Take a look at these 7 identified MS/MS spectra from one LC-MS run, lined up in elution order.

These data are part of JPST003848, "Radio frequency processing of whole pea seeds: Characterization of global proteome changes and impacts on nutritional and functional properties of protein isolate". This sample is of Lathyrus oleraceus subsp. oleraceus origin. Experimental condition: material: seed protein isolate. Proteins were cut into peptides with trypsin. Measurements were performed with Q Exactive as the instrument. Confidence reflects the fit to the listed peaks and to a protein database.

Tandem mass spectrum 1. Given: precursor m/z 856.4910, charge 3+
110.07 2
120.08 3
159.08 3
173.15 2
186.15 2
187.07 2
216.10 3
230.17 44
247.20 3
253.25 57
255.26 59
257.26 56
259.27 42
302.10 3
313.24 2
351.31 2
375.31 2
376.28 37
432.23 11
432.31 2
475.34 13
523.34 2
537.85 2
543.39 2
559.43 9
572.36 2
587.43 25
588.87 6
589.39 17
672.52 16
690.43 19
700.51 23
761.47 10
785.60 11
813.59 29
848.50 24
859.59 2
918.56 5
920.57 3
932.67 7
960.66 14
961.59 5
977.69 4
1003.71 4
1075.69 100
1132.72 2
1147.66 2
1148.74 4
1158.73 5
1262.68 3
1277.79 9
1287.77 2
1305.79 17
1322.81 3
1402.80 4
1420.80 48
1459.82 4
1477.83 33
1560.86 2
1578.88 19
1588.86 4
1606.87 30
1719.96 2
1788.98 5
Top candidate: [+229.1629]-K[+229.1629]ILFDTEDGEISATNVK[+229.1629] 99%
PTMs: a TMT 6/10/11-plex tag on the N-terminus, a TMT 6/10/11-plex tag on K1 and a TMT 6/10/11-plex tag on K17
Mass error: +1.9 ppm
Explained intensity: 69%
Measured neutral mass: 2566.451 Da
Stretches of unproven order: none
Matched peaks:
y1	376.28
y2	475.34
y3	589.39
y4	690.43
y5	761.47
y6	848.50
y7	961.59
y9	1147.66
y10	1262.68
b1	587.43
b2	700.51
b3	813.59
b4	960.66
b5	1075.69
b6(2+)	588.87
b7	1305.79
b8	1420.80
b9	1477.83
b10	1606.87
b11	1719.96
y3-NH3	572.36
b6-H2O	1158.73
b7-H2O	1287.77
b8-H2O	1402.80
b9-H2O	1459.82
b10-H2O	1588.86
b12-H2O	1788.98
a1	559.43
a2	672.52
a3	785.60
a4	932.67
a7	1277.79
a10	1578.88
SA internal	159.08
GE internal	187.07
TN internal	216.10
EDG internal	302.10
F immonium	120.08
intact tag	230.17

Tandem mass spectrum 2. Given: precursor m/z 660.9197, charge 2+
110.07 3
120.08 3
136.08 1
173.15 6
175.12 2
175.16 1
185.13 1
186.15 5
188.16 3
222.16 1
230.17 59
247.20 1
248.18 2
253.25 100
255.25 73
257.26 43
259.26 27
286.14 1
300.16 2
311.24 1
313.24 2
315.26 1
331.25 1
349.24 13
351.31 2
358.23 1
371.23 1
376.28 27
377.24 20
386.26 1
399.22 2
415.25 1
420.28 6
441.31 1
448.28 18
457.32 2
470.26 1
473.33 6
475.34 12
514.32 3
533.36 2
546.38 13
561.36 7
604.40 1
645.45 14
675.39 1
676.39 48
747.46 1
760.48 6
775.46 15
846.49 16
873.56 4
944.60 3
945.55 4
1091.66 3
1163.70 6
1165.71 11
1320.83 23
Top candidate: [+229.1629]-FALDVAVK[+229.1629] 99%
PTMs: a TMT 6/10/11-plex tag on the N-terminus and a TMT 6/10/11-plex tag on K8
Mass error: +2.3 ppm
Explained intensity: 50%
Measured neutral mass: 1319.825 Da
Stretches of unproven order: none
Matched peaks:
y1	376.28
y2	475.34
y3	546.38
y4	645.45
y5	760.48
y6	873.56
y7	944.60
b1	377.24
b2	448.28
b3	561.36
b4	676.39
b5	775.46
b6	846.49
b7	945.55
a1	349.24
a2	420.28
a3	533.36
a5	747.46
prec	1320.83
DVA internal	286.14
ALD internal	300.16
ALDV internal	399.22
F immonium	120.08
intact tag	230.17

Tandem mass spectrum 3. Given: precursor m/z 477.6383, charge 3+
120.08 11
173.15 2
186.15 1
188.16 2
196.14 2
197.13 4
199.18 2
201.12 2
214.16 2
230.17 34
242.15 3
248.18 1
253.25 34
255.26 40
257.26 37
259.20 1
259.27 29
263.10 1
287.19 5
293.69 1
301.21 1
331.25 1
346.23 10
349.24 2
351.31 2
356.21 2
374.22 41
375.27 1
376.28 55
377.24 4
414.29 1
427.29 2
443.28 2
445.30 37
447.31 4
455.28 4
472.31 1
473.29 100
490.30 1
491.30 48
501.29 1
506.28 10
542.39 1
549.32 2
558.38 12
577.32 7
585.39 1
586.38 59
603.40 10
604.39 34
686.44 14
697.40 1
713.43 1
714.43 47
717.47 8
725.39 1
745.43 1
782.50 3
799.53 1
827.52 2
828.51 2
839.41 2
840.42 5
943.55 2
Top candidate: [+229.1629]-GSVLQILDK[+229.1629] 99%
PTMs: a TMT 6/10/11-plex tag on the N-terminus and a TMT 6/10/11-plex tag on K9
Mass error: +1.4 ppm
Explained intensity: 68%
Measured neutral mass: 1429.893 Da
Stretches of unproven order: none
Matched peaks:
y1	376.28
y2	491.30
y3	604.39
y4	717.47
b1	287.19
b2	374.22
b3	473.29
b4	586.38
b5	714.43
b6	827.52
y3-H2O(2+)	293.69
y5-NH3	828.51
b2-H2O	356.21
b3-H2O	455.28
a1	259.20
a2	346.23
a3	445.30
a4	558.38
a5	686.44
a6	799.53
LQ-CO internal	214.16
LQ internal	242.15
intact tag	230.17

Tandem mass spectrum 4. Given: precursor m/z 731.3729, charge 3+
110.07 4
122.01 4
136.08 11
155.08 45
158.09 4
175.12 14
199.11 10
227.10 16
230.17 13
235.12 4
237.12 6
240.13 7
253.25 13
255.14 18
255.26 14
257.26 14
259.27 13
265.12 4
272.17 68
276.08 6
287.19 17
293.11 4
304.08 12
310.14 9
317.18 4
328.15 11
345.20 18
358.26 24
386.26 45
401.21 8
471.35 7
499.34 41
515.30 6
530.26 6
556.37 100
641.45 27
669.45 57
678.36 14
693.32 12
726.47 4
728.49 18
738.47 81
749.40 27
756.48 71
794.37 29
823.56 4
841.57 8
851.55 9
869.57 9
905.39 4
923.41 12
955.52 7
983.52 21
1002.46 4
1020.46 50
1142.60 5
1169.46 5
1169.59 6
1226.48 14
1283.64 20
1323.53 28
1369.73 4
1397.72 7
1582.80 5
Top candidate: [+229.1629]-GVLGLSLPGC[+45.9877]PETYEEPR 90%
Measured neutral mass: 2191.097 Da
Matched peaks:
y1	175.12
y2	272.17
y3	401.21
y4	530.26
y5	693.32
y6	794.37
y7	923.41
y8	1020.46
y9	1169.46
y10	1226.48
y11	1323.53
b1	287.19
b2	386.26
b3	499.34
b4	556.37
b5	669.45
b6	756.48
b7	869.57
y1-NH3	158.09
y2-NH3	255.14
y7-H2O	905.39
y8-H2O	1002.46
b6-H2O	738.47
b7-H2O	851.55
a2	358.26
a3	471.35
a5	641.45
a6	728.49
a7	841.57
PG internal	155.08
PE-CO internal	199.11
PE internal	227.10
TY-CO internal	237.12
TY internal	265.12
YE internal	293.11
PGC[+45.9877] internal	304.08
PET-H2O internal	310.14
PET internal	328.15
Y immonium	136.08
intact tag	230.17

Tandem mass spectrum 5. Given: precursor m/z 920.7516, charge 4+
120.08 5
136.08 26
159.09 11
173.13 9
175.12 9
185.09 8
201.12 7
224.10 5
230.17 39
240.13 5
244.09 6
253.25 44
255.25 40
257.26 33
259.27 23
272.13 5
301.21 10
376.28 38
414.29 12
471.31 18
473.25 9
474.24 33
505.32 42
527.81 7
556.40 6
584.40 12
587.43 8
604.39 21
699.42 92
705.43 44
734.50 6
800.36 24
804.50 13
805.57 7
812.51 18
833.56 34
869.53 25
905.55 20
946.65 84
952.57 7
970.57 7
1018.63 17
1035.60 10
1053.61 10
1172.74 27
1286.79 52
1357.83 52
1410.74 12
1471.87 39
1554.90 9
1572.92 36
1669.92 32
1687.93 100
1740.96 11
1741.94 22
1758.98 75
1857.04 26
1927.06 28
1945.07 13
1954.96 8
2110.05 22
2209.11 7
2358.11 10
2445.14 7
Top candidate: [+229.1629]-K[+229.1629]FVLPENANTDAVSAVC[+45.9877]QDGVLSVNVEK[+229.1629] 90%
Measured neutral mass: 3678.977 Da
Matched peaks:
y1	376.28
y2	505.32
y3	604.39
y19	2209.11
b1	587.43
b2	734.50
b3	833.56
b4	946.65
b6	1172.74
b7	1286.79
b8	1357.83
b9	1471.87
b10	1572.92
b11	1687.93
b12	1758.98
b14	1945.07
b10-H2O	1554.90
b12-H2O	1740.96
b12-NH3	1741.94
b14-H2O	1927.06
a3	805.57
LS-CO internal	173.13
LS internal	201.12
EN internal	244.09
F immonium	120.08
intact tag	230.17

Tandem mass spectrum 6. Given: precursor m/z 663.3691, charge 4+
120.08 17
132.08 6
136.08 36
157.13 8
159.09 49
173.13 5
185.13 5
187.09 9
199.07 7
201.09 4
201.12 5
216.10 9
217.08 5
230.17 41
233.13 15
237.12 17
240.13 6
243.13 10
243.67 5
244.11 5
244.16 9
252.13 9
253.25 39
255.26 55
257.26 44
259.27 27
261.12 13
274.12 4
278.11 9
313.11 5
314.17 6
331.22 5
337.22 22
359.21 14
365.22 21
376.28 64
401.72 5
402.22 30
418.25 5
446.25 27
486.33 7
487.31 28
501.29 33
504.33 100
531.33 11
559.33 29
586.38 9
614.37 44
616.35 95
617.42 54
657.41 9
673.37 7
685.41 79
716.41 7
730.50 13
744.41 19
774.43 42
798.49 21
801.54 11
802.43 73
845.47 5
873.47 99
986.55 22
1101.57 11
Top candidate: [+229.1629]-ESLGWAIDTNFGSLEALIQK[+229.1629] 99%
PTMs: a TMT 6/10/11-plex tag on the N-terminus and a TMT 6/10/11-plex tag on K20
Mass error: +2.0 ppm
Explained intensity: 60%
Measured neutral mass: 2649.447 Da
Stretches of unproven order: T9-E15
Matched peaks:
y1	376.28
y2	504.33
y3	617.42
y4	730.50
y5	801.54
b1	359.21
b2	446.25
b3	559.33
b4	616.35
b5	802.43
b6	873.47
b7	986.55
b8	1101.57
y2-H2O	486.33
y2-NH3	487.31
y2-NH3(2+)	244.16
a1	331.22
a2	418.25
a3	531.33
a5	774.43
a6	845.47
AI-CO internal	157.13
SL-CO internal	173.13
AI internal	185.13
DT-H2O internal	199.07
EA internal	201.09
SL internal	201.12
TN internal	216.10
DT internal	217.08
LE internal	243.13
GW internal	244.11
LEA internal	314.17
F immonium	120.08
W immonium	159.09
intact tag	230.17

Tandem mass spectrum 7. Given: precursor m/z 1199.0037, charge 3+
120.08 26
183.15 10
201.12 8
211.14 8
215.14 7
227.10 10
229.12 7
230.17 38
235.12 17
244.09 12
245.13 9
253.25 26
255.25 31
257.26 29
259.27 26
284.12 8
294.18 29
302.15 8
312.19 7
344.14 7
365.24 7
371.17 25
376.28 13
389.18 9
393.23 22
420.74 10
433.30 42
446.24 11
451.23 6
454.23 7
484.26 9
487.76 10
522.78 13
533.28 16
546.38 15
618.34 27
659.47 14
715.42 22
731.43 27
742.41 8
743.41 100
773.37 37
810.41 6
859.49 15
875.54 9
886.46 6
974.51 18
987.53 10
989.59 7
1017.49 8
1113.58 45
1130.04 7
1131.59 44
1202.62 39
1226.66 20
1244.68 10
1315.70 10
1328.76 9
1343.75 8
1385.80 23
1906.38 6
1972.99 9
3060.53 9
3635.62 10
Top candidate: [+229.1629]-SESPLPFGSIVVLEDPLTVGPELNSELIGK[+229.1629] 99%
PTMs: a TMT 6/10/11-plex tag on the N-terminus and a TMT 6/10/11-plex tag on K30
Mass error: +1.2 ppm
Explained intensity: 50%
Measured neutral mass: 3593.989 Da
Stretches of unproven order: S1-E2, P4-L5, P6-F7, G8-S9, V12-V19, P21-L23, S25-E26
Matched peaks:
y1	376.28
y2	433.30
y3	546.38
y4	659.47
y6	875.54
y7	989.59
y10	1328.76
y11	1385.80
b2	446.24
b3	533.28
b5	743.41
b7	987.53
b9	1131.59
b10	1244.68
b11	1343.75
b9-H2O	1113.58
b10-H2O	1226.66
a5	715.42
GPE internal	284.12
PLT-H2O internal	294.18
PFG internal	302.15
PLT internal	312.19
PFGS internal	389.18
PELN internal	454.23
F immonium	120.08
intact tag	230.17